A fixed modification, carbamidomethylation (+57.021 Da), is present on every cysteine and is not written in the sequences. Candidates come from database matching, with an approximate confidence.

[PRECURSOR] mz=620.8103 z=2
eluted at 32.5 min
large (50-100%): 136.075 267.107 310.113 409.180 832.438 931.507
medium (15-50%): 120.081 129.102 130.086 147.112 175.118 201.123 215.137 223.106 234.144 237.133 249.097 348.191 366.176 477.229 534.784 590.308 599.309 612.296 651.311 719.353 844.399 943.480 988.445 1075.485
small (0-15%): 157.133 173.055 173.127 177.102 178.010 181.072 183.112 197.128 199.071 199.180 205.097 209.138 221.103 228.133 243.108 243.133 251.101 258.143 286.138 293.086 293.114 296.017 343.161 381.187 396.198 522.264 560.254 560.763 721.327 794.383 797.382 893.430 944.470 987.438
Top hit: (+43.01)-EHVLELENSK
Certainty: almost certain
Competing matches: none in contention
Modified residues: carbamylation on the N-terminus
Formula: C52H85N15O20
Calculated monoisotopic mass: 1239.6095 Da
Mass error: -2.8 ppm
Bond coverage: 9 of 9
Protein's organism: Homo sapiens
Precursor neutral mass: 1239.606 Da
Annotated peaks:
y7 832.438
b2 310.113
y8 931.507
b3 409.180
y1 147.112
y5 590.308
y1-H2O 129.102
y1-NH3 130.086
y6 719.353
y9^2 534.784
y3 348.191
int LE-CO 215.137
y2 234.144
y4 477.229
b5 651.311
precursor-NH3^2 612.296
int HV 237.133
int LE 243.133
b1 173.055
int HV-CO 209.138
b7 893.430
a3 381.187
b4 522.264

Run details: The sample was obtained from Homo sapiens. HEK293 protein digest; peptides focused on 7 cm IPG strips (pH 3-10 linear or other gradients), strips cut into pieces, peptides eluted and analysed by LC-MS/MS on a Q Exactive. Experimental condition: run type: fraction series; strain: HEK293; material: cells; dose: 1 mg peptide; fraction: 01. Protein cleavage by trypsin. Which fragmentation method? HCD.